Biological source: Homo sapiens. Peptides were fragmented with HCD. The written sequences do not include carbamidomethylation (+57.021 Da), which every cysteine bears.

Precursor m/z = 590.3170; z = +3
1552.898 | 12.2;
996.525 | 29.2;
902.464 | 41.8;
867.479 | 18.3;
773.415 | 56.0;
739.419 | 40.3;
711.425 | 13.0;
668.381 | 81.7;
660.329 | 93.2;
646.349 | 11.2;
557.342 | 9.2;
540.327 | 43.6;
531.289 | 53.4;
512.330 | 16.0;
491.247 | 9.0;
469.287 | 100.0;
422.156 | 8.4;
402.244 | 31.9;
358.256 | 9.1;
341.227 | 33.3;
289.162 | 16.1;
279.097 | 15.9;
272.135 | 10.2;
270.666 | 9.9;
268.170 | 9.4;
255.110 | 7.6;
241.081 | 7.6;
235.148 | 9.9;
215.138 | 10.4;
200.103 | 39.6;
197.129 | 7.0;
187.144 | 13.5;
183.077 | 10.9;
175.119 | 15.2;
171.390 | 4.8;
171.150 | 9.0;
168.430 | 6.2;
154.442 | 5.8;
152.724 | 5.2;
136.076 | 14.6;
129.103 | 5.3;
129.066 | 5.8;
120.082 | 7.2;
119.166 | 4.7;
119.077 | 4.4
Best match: RALQAQAQELEELNR [almost certain, 99%]
PTMs: none; Formula: C73H125N25O26; Theoretical neutral mass: 1767.9228 Da; Error: +3.6 ppm; Share of listed intensity explained: 78%; Cleavages seen: 12 of 14; Neutral mass: 1767.929 Da
Peaks accounted for:
175.119 y1
289.162 y2
402.244 y3
531.289 y4
660.329 y5
773.415 y6
902.464 y7
341.227 b3
469.287 b4
235.148 b4++
540.327 b5
270.666 b5++
668.381 b6
739.419 b7
867.479 b8
996.525 b9
272.135 y2-NH3
512.330 a5
711.425 a7
200.103 QA internal